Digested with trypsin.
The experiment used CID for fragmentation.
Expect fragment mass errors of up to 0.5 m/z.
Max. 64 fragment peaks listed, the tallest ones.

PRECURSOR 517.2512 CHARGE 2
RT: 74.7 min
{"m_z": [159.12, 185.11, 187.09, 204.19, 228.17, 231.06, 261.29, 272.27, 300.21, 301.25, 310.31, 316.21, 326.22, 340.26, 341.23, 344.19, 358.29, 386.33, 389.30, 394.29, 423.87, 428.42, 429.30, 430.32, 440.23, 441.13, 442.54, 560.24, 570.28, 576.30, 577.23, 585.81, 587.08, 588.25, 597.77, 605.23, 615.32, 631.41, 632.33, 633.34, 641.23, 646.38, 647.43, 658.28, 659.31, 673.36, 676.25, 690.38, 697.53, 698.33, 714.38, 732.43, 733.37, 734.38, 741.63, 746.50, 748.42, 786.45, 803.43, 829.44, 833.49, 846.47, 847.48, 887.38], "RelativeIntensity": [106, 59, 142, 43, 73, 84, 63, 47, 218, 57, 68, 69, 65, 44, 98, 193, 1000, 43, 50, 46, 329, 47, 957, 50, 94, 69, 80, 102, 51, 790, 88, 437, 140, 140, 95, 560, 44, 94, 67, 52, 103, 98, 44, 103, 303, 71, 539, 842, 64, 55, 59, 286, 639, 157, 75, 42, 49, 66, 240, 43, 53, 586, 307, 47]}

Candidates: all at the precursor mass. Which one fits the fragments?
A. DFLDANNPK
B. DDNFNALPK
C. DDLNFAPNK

C, DDLNFAPNK.

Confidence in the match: 99%
Peak identities:
y3 358.29
y4 429.30
y6 690.38
y5 576.30
b5 605.23
b6 676.25
b6-NH3 659.31
y7 803.43
b3 344.19
b5-NH3 588.25
b6-H2O 658.28
y3-NH3 341.23
b4-H2O 440.23
y5 iso1 577.23
b2 231.06
y6-NH3 673.36
a3 316.21
y7-NH3 786.45
b3-H2O 326.22
y2 261.29
y4 iso1 430.32
b8 887.38
y3-H2O 340.26